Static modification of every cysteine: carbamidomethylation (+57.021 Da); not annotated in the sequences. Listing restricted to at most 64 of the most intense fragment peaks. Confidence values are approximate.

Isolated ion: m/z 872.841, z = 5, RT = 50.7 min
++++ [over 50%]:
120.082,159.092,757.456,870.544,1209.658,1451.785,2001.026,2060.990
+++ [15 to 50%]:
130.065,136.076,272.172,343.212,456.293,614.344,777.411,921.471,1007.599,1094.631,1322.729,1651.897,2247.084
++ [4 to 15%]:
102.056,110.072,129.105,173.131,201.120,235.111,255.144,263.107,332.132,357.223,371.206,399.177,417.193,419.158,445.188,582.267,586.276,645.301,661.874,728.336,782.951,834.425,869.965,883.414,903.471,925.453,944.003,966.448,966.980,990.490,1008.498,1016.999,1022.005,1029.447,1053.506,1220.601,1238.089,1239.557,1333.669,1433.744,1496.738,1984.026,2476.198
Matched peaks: {"102.056": "immonium E", "110.072": "immonium H", "120.082": "immonium F", "136.076": "immonium Y", "159.092": "immonium W", "255.144": "y2-NH3", "272.172": "y2", "343.212": "y3", "456.293": "y4", "614.344": "b6", "661.874": "y12²⁺", "757.456": "y7", "777.411": "b7", "782.951": "y14²⁺", "834.425": "b8", "869.965": "y16²⁺", "870.544": "y8", "903.471": "b9-H2O", "921.471": "b9", "966.980": "b18²⁺", "990.490": "b10-H2O", "1007.599": "y9", "1008.498": "b10", "1022.005": "b19-H2O²⁺", "1094.631": "y10", "1209.658": "y11", "1238.089": "b22²⁺", "1322.729": "y12", "1333.669": "b13", "1451.785": "y13", "1496.738": "b14", "1651.897": "y15", "1984.026": "y18-NH3", "2001.026": "y18", "2060.990": "b19", "2247.084": "b20"}
Sequence: LKDSGLYGSSPIDYGHIEQWIDFSSLEIDSHISTILAPR, 0.99
Mods: none
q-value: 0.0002
Residues whose order the peaks leave open: L1-L6, P11-D13, G15-E18, S33-I35, P38-R39

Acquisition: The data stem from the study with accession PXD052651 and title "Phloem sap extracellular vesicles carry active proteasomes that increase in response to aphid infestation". The sample comes from Cucumis melo var. momordica. Protease: trypsin. Source instrument: TripleTOF 5600.